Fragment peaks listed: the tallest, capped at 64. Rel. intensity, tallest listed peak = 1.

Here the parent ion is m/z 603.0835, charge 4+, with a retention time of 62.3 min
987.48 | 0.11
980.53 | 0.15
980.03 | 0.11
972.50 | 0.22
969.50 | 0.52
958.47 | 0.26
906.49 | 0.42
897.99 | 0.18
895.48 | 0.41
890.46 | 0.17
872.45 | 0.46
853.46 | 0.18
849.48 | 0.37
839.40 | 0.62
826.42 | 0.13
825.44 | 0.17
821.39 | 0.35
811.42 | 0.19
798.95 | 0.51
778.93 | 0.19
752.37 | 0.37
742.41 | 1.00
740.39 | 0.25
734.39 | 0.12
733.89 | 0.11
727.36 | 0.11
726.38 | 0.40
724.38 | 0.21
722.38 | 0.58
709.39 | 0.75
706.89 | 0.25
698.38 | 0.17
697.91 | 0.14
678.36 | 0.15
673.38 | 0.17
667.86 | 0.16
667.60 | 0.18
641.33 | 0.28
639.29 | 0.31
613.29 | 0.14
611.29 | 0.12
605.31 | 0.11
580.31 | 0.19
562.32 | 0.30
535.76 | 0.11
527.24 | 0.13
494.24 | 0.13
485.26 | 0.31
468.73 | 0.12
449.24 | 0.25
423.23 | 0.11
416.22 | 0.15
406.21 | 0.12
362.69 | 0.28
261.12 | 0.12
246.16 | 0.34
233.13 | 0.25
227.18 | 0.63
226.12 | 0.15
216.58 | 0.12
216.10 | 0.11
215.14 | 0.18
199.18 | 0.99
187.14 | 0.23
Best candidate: KESAPQVLLPEEEKIIVEETK (90%)
Chemical formula: C107H181N25O37
Calculated monoisotopic mass: 2408.3050 Da
Backbone bonds with an ion: 6 of 20
Source protein: Rho guanine nucleotide exchange factor 7 (Arhgef7, Q9ES28)
Position in protein: 774-794
Peak labels:
m/z 416.22: b4
m/z 605.31: y5
m/z 641.33: b6
m/z 722.38: y12 2+
m/z 740.39: b7
m/z 778.93: y13 2+
Likely interfering peptide: FDRGYISPYFINTSK, charge 3, m/z 603.31; its peaks: y4 449.24, y5 562.32, b5 639.29, y6 709.39, b6 752.37, b7 839.40, y7 872.45, y8 969.50

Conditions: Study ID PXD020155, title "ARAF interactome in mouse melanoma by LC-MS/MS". Source organism: Mus musculus. Conditions of this sample: strain: NRAS-mutated mouse melanoma cells; material: cultured melanoma cells; medium: HAM F-12 with 10% fetal bovine serum; extract: anti-ARAF immunoprecipitation, on-bead tryptic digest. Protease: trypsin. Acquisition: HCD on Q Exactive HF-X.